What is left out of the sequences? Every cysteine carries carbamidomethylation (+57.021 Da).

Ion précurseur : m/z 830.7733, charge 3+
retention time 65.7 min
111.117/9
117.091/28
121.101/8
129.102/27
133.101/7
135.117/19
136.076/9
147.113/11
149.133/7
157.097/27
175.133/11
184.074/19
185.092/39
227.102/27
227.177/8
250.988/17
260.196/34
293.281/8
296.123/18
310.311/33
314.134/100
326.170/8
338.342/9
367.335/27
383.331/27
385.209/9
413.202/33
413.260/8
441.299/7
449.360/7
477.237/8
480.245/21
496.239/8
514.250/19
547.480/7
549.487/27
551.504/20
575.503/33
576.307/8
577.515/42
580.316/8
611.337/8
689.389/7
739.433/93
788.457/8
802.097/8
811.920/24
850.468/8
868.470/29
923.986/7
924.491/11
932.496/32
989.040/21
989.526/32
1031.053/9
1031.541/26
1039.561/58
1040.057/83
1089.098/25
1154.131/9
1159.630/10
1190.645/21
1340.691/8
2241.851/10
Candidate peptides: {"SPEVTLQLYNSVKYEPPLGDIK": "99%"}
PTMs: none | Share of listed intensity explained: 62% | Bonds covered: 12 of 21 | Protein match: Interleukin-12 receptor subunit beta-1 (IL12RB1, P42701) | Protein's organism: Homo sapiens | Measured neutral mass: 2489.298 Da | Residues whose order the peaks leave open: S1-P2, Q7-L8, N10-V12, K13-Y14, P16-D20
Assignments:
111.117/9 "unassigned"
117.091/28 "unassigned"
121.101/8 "unassigned"
129.102/27 "y1-H2O"
133.101/7 "unassigned"
135.117/19 "unassigned"
136.076/9 "imm. Y"
147.113/11 "y1"
149.133/7 "unassigned"
157.097/27 "a2"
175.133/11 "unassigned"
184.074/19 "unassigned"
185.092/39 "b2"
227.102/27 "internal-PE"
227.177/8 "unassigned"
250.988/17 "unassigned"
260.196/34 "y2"
293.281/8 "unassigned"
296.123/18 "b3-H2O"
310.311/33 "unassigned"
314.134/100 "b3"
326.170/8 "internal-PEV"
338.342/9 "unassigned"
367.335/27 "unassigned"
383.331/27 "unassigned"
385.209/9 "a4"
413.202/33 "b4"
413.260/8 "unassigned"
441.299/7 "unassigned"
449.360/7 "unassigned"
477.237/8 "unassigned"
480.245/21 "internal-PPLGD"
496.239/8 "b5-H2O"
514.250/19 "b5"
547.480/7 "unassigned"
549.487/27 "unassigned"
551.504/20 "unassigned"
575.503/33 "unassigned"
576.307/8 "unassigned"
577.515/42 "unassigned"
580.316/8 "y10^2"
611.337/8 "unassigned"
689.389/7 "unassigned"
739.433/93 "y7"
788.457/8 "unassigned"
802.097/8 "unassigned"
811.920/24 "b14^2"
850.468/8 "b8-H2O"
868.470/29 "b8"
923.986/7 "y16-NH3^2"
924.491/11 "y16-NH3^2 13C"
932.496/32 "y16^2"
989.040/21 "y17^2"
989.526/32 "unassigned"
1031.053/9 "y18-NH3^2"
1031.541/26 "b9"
1039.561/58 "y18^2"
1040.057/83 "y18^2 13C"
1089.098/25 "y19^2"
1154.131/9 "unassigned"
1159.630/10 "y10"
1190.645/21 "unassigned"
1340.691/8 "unassigned"
2241.851/10 "unassigned"

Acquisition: The specimen is from Homo sapiens. The digesting enzyme was trypsin. Ions fragmented via HCD.